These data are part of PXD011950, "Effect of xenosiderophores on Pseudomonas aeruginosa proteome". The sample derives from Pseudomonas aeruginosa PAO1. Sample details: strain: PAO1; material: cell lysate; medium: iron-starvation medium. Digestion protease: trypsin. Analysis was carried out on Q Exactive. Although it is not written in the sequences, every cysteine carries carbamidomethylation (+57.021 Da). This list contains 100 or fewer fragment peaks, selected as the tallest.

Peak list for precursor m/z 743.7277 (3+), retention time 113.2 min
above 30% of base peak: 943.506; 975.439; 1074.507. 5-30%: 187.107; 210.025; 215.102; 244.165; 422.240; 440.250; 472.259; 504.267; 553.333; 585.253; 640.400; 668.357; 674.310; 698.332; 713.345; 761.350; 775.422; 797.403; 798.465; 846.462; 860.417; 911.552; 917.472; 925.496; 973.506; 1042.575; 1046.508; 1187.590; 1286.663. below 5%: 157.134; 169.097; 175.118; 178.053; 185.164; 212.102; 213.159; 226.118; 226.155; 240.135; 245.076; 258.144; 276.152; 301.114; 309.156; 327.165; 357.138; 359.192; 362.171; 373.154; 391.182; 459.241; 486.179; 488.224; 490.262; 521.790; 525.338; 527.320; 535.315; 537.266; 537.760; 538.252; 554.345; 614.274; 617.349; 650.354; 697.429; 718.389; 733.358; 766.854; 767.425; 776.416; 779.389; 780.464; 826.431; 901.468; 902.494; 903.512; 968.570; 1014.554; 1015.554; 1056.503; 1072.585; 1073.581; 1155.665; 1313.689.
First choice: DVFKPGSDEVIVPAGTLIDEK (prob. 99%)
PTMs: none
Elemental formula: C100H161N23O34
Calculated mass: 2228.1576 Da
Precursor error: +1.6 ppm
Explained intensity: 64%
Backbone bonds with an ion: 14 of 20
Source protein: DNA-directed RNA polymerase subunit beta' (rpoC, Q9HWC9)
Residues: 847-867
Protein's organism: Pseudomonas aeruginosa
Neutral mass: 2228.161 Da
Fragment ions: y2 +EK (276.152); y3 +D (391.182); y4 +I (504.267); y5 +L (617.349); y6 +T (718.389); y7 +G (775.422); y8 +A (846.462); y9 +P (943.506); y9^2+ (472.259); y10 +V (1042.575); y10^2+ (521.790); y11 +I (1155.665); b2 +DV (215.102); b3 +F (362.171); b4 +K (490.262); b9 (975.439); b9^2+ (488.224); b10 +V (1074.507); b10^2+ (537.760); b11 +I (1187.590); b12 +V (1286.663); y2-18 (258.144); y9-18 (925.496); b10-18 (1056.503); a2 (187.107); a10 (1046.508); int. PA (169.097); int. VI-28 (185.164); int. VI (213.159); int. PAG (226.118); int. KP (226.155); int. DE (245.076); int. PAGT (327.165); int. PGSD (357.138); int. PAGTL (440.250); int. PGSDE (486.179); int. PAGTLI (553.333); int. PGSDEV (585.253)